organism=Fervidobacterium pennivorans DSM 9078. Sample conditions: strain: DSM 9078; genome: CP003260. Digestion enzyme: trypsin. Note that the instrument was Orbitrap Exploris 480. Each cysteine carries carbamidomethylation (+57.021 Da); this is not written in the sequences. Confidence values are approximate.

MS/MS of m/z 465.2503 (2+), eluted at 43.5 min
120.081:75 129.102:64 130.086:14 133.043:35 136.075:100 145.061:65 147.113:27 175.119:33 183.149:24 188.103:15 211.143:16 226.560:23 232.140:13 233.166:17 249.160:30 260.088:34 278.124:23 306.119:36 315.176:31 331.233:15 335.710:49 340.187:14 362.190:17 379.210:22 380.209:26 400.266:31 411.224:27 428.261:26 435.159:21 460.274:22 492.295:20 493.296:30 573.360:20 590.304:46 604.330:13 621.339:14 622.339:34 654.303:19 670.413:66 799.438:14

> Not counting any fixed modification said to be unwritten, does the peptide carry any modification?
No modifications to list.

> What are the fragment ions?
147.11 y1, 331.23 y3, 460.27 y4, 573.36 y5, 670.41 y6, 335.71 y6(2+), 145.06 b2, 260.09 b3, 129.10 y1-18, 130.09 y1-17, 340.19 int PIE, 411.22 int PIEA

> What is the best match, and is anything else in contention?
1) SGDPIEALK: 99%

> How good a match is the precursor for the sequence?
Taking 465.2506 as the calculated m/z, the error equals -0.6 ppm.

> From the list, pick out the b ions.
b2 and b3.

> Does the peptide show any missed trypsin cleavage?
No missed sites.

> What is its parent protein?
Uncharacterized protein (Ferpe_0214, H9UA22), residues 151 to 159.